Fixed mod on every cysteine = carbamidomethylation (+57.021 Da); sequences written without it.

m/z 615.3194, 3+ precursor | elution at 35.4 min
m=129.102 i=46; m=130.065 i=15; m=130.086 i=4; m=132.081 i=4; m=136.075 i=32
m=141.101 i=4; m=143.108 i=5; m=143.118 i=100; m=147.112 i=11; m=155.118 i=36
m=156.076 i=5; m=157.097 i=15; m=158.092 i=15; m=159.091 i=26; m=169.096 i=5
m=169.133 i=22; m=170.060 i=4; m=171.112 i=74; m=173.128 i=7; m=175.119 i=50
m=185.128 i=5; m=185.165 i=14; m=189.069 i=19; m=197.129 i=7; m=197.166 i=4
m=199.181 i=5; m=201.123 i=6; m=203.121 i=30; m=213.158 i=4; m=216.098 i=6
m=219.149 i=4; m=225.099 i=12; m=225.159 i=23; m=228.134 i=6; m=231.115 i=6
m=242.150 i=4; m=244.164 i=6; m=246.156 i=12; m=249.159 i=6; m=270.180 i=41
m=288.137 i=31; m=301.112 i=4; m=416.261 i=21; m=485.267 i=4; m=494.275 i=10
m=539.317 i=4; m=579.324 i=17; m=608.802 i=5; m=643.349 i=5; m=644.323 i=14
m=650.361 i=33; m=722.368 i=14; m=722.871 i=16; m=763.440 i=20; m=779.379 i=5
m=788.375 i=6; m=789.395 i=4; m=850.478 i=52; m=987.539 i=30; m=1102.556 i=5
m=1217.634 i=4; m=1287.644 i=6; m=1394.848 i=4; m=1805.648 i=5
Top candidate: GLVMGVANDHSIAYGIAR (0.99)
Modifications: none; Elemental formula: C80H130N24O24S; Precursor error: -2.5 ppm; Cleavages seen: 14 of 17; Precursor neutral mass: 1842.936 Da; Order not fixed by the main ion series: G1-L2, G5-V6, G15-I16
Fragment assignments: 129.102 (internal GV-CO); 136.075 (immonium Y); 143.118 (a2); 157.097 (internal GV); 158.092 (y1-NH3); 171.112 (b2); 173.128 (internal SI-CO); 175.119 (y1); 185.128 (internal IA); 185.165 (internal LV-CO); 189.069 (internal MG); 201.123 (internal SI); 203.121 (internal VM-CO); 213.158 (internal LV); 225.099 (internal HS); 228.134 (internal GVA); 231.115 (internal VM); 242.150 (internal GIA); 246.156 (y2); 270.180 (b3); 288.137 (internal VMG); 301.112 (internal AND); 416.261 (y4); 485.267 (y9-H2O^2); 494.275 (y9^2); 579.324 (y5); 608.802 (y11^2); 644.323 (y12^2); 650.361 (y6); 722.368 (y14^2); 722.871 (y14^2 M+1); 763.440 (y7); 779.379 (y15-NH3^2); 850.478 (y8); 987.539 (y9); 1102.556 (y10); 1287.644 (y12)

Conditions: Sample details: organism: bioreactor microbial community (Methylocystis, Pseudoxanthomonas, Meiothermus); treatment: methane with selenate as electron acceptor. The enzyme used for digestion was trypsin. Acquisition: HCD on Q Exactive Plus.